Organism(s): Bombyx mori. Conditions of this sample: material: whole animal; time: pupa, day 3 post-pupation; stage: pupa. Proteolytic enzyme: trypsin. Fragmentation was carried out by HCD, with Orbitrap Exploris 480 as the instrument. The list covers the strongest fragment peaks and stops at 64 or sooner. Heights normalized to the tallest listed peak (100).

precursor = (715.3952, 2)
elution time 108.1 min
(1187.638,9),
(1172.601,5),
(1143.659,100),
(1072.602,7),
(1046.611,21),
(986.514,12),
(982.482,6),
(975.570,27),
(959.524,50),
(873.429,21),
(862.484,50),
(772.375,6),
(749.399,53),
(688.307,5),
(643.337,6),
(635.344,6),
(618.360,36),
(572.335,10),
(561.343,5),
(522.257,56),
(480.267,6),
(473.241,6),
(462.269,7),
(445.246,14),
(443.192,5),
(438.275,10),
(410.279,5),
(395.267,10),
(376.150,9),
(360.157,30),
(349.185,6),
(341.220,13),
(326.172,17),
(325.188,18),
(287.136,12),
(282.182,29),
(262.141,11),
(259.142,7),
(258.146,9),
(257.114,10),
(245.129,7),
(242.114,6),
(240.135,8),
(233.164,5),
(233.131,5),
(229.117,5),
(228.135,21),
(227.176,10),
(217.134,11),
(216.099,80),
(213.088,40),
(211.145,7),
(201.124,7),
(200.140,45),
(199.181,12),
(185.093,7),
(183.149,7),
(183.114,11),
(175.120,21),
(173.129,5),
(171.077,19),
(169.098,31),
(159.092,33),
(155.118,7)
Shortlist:
1) SGAAPALLMGVLSSR (prob. 0.99)
Mods: none
Theoretical neutral mass: 1428.7759 Da
Backbone bonds with an ion: 11 of 14
Residues the ladder does not order: S1-A3
Ion assignments: 175.12 y1+ +R | 349.19 y3+ +SS | 462.27 y4+ +L | 561.34 y5+ +V | 618.36 y6+ +G | 749.40 y7+ +M | 862.48 y8+ +L | 975.57 y9+ +L | 1046.61 y10+ +A | 1143.66 y11+ +P | 572.34 y11++ | 216.10 b3+ +SGA | 287.14 b4+ +A | 245.13 y2-NH3+ | 445.25 y4-NH3+ | 259.14 a4+ | 240.14 AAP internal | 282.18 PAL internal | 395.27 PALL internal
Likely also present: FPDLPLNIPYDK (2+), giving 262.14 y2+ | 360.16 b3+ | 473.24 b4+ | 522.26 y4+ | 635.34 y5+ | 959.52 y8+ | 1072.60 y9+ | 1187.64 y10+